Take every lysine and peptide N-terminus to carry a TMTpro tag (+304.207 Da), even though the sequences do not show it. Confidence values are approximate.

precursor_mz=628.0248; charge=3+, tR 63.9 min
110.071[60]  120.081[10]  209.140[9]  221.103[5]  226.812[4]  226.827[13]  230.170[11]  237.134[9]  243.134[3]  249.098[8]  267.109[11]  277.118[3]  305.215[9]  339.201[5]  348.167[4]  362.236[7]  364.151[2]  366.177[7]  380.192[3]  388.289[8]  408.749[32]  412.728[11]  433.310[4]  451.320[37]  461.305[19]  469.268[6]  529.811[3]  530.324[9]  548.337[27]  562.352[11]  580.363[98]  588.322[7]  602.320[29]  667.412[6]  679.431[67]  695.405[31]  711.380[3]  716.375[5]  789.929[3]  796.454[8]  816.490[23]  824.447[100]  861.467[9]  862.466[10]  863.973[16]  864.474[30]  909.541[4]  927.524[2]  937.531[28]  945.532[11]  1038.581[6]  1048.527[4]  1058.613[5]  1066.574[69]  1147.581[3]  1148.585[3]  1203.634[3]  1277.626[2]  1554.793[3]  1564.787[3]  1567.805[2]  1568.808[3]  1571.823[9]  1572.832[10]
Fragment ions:
mz,ion
451.320,y1
580.363,y2
679.431,y3
816.490,y4
408.749,y4(2+)
945.532,y5
1058.613,y6
529.811,y6(2+)
711.380,y9(2+)
362.236,b1
461.305,b2
548.337,b3
695.405,b4
824.447,b5
937.531,b6
1066.574,b7
1203.634,b8
602.320,b8(2+)
716.375,b10(2+)
562.352,y2-H2O
927.524,y5-H2O
530.324,b3-H2O
433.310,a2
667.412,a4
796.454,a5
909.541,a6
1038.581,a7
209.140,internal HV-CO
237.134,internal HV
243.134,internal EI
249.098,internal EH-H2O
267.109,internal EH
277.118,internal FE
348.167,internal EHV-H2O
364.151,internal SFE
366.177,internal EHV
380.192,internal IEH
110.071,imm. H
120.081,imm. F
305.215,cleaved tag
Sequence: GVSFEIEHVEK
How sure: confident
Modified residues: only the fixed ones; Calculated monoisotopic mass: 1881.0493 Da; Precursor error: +1.7 ppm; Explained intensity: 81%; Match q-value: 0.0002; Observed mass: 1881.053 Da

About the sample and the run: The digestion used trypsin. The spectra were recorded on Orbitrap Fusion Lumos.